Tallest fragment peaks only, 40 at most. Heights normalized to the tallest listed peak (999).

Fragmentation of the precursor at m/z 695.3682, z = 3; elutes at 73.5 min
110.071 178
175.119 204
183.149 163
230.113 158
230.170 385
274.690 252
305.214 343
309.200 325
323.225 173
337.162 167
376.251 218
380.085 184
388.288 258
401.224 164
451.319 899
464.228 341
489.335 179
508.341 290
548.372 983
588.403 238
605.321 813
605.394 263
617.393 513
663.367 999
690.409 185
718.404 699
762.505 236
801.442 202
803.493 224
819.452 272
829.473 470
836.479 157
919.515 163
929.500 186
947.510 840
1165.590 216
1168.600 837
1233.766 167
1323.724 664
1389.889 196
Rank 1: [TMTpro]-NEGITQPLPDS[Phospho]PK[TMTpro]
Confidence: 99%
Could also be: none in contention
PTMs: a TMTpro tag on the N-terminus, phosphorylation on S11 and a TMTpro tag on K13
Chemical formula: C76[13C]14H149N18[15N]4O31P
Monoisotopic mass: 2083.0848 Da
Mass error: -1.0 ppm
Matched intensity: 54%
Source protein: Calpastatin (Cast, P51125)
Species: Mus musculus
Order not fixed by the main ion series: N1-G3, P7-L8, P9-S11
Labelled peaks:
int(TQ) 230.113
y2++ 274.690
intact tag 305.214
y3-H3PO4++ 309.200
int(PDS[Phospho]) 380.085
y1 451.319
y5++ 464.228
y2 548.372
b3 605.321
y3-H3PO4 617.393
a4 690.409
b4 718.404
b5-H2O 801.442
b5 819.452
y5-H3PO4 829.473
a6 919.515
b6-H2O 929.500
b6 947.510

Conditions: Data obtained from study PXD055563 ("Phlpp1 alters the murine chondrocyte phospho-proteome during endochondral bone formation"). The biological source of the sample is Mus musculus. Protein digestion was performed with trypsin. These spectra were measured on Orbitrap Fusion Lumos.